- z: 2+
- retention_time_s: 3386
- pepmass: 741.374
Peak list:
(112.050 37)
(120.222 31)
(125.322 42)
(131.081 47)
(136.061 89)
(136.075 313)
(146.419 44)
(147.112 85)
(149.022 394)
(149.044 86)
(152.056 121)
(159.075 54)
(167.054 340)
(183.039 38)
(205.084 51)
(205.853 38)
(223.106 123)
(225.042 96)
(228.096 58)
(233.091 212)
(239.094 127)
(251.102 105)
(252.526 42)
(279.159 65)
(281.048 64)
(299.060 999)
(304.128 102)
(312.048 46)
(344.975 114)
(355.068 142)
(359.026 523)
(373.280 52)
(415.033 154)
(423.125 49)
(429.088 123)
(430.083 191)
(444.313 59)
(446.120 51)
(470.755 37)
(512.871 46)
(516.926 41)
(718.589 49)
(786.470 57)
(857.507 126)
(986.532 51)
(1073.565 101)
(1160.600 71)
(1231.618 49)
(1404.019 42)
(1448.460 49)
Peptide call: YSASSEANDIALIK - 99%
PTMs: none
Elemental formula: C64H104N16O24
Calculated monoisotopic mass: 1480.7409 Da
Bonds covered: 8 of 13
Residues the ladder does not order: Y1-S2, S5-E6, N8-I10
Assignments: 136.075: imm(Y), 147.112: y1, 223.106: a2, 233.091: b2-H2O, 251.102: b2, 304.128: b3-H2O, 373.280: y3, 444.313: y4, 786.470: y7, 857.507: y8, 1073.565: y10, 1160.600: y11

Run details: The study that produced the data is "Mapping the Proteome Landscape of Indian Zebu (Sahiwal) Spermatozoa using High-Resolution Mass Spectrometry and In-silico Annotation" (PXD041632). Sample organism: Bos taurus. Conditions of this sample: strain: Sahiwal; material: spermatozoa. The proteins underwent trypsin digestion. Source instrument: maXis.